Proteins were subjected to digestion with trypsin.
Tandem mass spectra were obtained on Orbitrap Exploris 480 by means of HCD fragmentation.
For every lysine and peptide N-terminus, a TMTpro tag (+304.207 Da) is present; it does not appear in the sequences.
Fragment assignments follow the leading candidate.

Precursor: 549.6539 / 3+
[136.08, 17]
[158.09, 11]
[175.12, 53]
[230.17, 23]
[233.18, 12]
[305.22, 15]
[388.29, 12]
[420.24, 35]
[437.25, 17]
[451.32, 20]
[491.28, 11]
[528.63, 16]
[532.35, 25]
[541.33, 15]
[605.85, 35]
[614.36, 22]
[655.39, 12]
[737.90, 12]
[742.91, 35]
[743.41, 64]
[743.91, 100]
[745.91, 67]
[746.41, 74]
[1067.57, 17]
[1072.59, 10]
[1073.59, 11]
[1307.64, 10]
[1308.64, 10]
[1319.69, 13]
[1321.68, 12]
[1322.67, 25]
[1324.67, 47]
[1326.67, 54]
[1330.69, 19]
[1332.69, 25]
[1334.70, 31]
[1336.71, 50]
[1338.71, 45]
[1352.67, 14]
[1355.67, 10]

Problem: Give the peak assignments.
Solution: 175.12 [y(1) +R]; 437.25 [y(3) +VY]; 614.36 [y(8)++]; 420.24 [b(1) +D]; 491.28 [b(2) +A]; 541.33 [b(5)++ +TGK]; 605.85 [b(6)++ +E]; 655.39 [b(7)++ +V]; 158.09 [y(1)-NH3]; 136.08 [imm Y]; 305.22 [whole tag]

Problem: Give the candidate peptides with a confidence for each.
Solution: DATGKEVYR 99%